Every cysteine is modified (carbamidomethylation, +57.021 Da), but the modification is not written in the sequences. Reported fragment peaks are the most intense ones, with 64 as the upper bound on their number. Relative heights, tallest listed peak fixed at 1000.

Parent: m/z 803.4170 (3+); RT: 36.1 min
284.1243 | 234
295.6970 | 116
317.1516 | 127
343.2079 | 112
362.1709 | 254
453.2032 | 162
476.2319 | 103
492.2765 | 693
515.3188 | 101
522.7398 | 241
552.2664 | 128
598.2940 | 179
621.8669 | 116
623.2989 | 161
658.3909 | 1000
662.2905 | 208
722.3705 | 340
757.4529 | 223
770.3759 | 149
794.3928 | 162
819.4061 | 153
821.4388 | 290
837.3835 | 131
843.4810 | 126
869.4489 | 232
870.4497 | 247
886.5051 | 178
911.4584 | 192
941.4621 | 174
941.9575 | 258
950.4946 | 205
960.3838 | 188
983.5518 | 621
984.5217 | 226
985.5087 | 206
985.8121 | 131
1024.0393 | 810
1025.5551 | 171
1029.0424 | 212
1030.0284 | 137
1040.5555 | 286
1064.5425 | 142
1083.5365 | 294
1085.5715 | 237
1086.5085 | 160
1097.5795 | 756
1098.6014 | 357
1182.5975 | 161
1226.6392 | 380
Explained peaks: [(658.3909, "y6"), (757.4529, "y7 +V"), (886.5051, "y8 +E"), (983.5518, "y9 +P"), (492.2765, "y9^2"), (1040.5555, "y10 +G"), (1097.5795, "y11 +G"), (1226.6392, "y12 +E"), (1024.0393, "y20^2"), (362.1709, "b3 +DVF"), (1083.5365, "b10"), (1182.5975, "b11 +V"), (284.1243, "GPE internal"), (552.2664, "PPEEV internal"), (623.2989, "PPEEVA internal")]
Candidate sequences: {"DVFPPEEVAVVEGGPEVGEALLR": "90%"}
Formula: C108H170N26O36
Theoretical neutral mass: 2407.2271 Da
Precursor error: +0.9 ppm
Intensity explained: 50%
Cleavages seen: 9 of 22
Neutral mass: 2407.229 Da
Residues the ladder does not order: D1-F3, P4-V10, G18-R23

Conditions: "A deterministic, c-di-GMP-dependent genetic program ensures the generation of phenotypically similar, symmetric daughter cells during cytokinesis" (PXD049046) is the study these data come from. The biological material was derived from Myxococcus xanthus. Conditions of this sample: material: cells; treatment: biotin 100 µM and cephalexin 35 µg/ml; time: 4 h; medium: 1% CTT liquid medium; extract: streptavidin enrichment of biotinylated proteins, on-bead tryptic digest. Proteins were proteolysed with trypsin. Spectra from Orbitrap Exploris 480, fragmentation method HCD.